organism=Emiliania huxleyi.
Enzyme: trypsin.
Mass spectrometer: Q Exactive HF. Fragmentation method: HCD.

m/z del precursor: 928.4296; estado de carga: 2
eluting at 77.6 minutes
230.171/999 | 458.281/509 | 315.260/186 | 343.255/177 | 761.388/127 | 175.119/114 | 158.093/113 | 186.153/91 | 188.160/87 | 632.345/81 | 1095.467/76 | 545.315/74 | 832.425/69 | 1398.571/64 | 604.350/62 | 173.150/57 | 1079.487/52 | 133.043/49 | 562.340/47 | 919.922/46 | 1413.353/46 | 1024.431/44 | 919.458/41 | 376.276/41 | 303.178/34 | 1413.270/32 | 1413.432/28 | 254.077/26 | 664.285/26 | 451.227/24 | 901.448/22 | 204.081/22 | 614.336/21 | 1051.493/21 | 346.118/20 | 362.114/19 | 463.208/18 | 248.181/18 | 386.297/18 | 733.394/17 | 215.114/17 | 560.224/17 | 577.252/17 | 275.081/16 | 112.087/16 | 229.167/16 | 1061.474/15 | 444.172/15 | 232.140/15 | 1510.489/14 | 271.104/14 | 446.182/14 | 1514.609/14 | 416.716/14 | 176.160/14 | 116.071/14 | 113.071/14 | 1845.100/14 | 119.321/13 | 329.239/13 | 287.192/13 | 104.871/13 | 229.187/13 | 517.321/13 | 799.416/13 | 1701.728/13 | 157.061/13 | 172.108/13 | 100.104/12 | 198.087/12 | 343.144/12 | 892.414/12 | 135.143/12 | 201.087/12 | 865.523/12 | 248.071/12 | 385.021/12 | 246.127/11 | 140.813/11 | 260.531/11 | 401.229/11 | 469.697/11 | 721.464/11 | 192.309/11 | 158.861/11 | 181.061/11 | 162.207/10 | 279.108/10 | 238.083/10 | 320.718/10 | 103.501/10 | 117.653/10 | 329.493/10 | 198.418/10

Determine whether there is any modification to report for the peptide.
Yes, list a TMT 6/10/11-plex tag on the N-terminus, carbamidomethylation on C8 and carbamidomethylation on C12.

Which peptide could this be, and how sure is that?
(+229.16)-LDSSEASC(+57.02)ISNC(+57.02)AGR
Confidence: firm
Alternatives: none close

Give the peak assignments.
112.087 = R-NH3 immonium, 133.043 = C(cam) immonium, 158.093 = y1-NH3+, 175.119 = y1+, 201.087 = internal EA, 215.114 = y2-NH3+, 230.171 = whole tag, 232.140 = y2+, 248.071 = internal SC(+57.02), 275.081 = internal NC(+57.02), 303.178 = y3+, 315.260 = a1+, 343.255 = b1+, 346.118 = internal NC(+57.02)A, 362.114 = internal SNC(+57.02), 446.182 = y4-NH3+, 458.281 = b2+, 463.208 = y4+, 517.321 = a3+, 545.315 = b3+, 560.224 = y5-NH3+, 577.252 = y5+, 604.350 = a4+, 614.336 = b4-H2O+, 632.345 = b4+, 664.285 = y6+, 733.394 = a5+, 761.388 = b5+, 832.425 = b6+, 901.448 = b7-H2O+, 919.458 = b7+, 919.922 = parent-NH3++, 1024.431 = y9+, 1051.493 = a8+, 1061.474 = b8-H2O+, 1079.487 = b8+, 1095.467 = y10+, 1398.571 = y13+

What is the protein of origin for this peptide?
Mitochondrial import inner membrane translocase subunit (EMIHUDRAFT_64409, R1CW10), residues 50 to 64.

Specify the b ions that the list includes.
b1, b2, b3, b4, b5, b6, b7 and b8.

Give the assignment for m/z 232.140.
That's y2+ at m/z 232.140, in other words the last 2 residues (GR), charge 1+.

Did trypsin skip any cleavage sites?
It has none.